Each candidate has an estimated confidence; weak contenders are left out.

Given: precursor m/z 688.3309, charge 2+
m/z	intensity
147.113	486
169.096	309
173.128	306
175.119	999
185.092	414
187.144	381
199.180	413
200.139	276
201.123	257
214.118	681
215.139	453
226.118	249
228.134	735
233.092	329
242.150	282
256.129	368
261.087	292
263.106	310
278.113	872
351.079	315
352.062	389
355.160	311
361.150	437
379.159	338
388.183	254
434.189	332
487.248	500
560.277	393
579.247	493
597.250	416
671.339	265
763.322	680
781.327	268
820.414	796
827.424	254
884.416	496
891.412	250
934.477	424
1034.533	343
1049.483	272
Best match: YNTILQM(ox)YGEK
P(correct): 0.90
Modified residues: oxidation on M7 | Elemental formula: C61H94N14O20S | Theoretical neutral mass: 1374.6490 Da | Error: -1.2 ppm | Share of listed intensity explained: 22% | Protein: TATA element modulatory factor (TMF1, P82094) | Location: 1052-1062 | Protein's organism: Homo sapiens | Order not fixed by the main ion series: Y1-N2, L5-E10
Peak assignments:
147.113  y1+
261.087  b2-NH3+
278.113  b2+
361.150  b3-H2O+
379.159  b3+
820.414  y7-CH4SO+
884.416  y7+

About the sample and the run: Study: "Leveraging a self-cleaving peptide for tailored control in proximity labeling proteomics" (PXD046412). The sample was obtained from Homo sapiens. Protein cleavage by trypsin. MS/MS acquired on Q Exactive HF. Note that fragments of known charge are reported as if singly charged.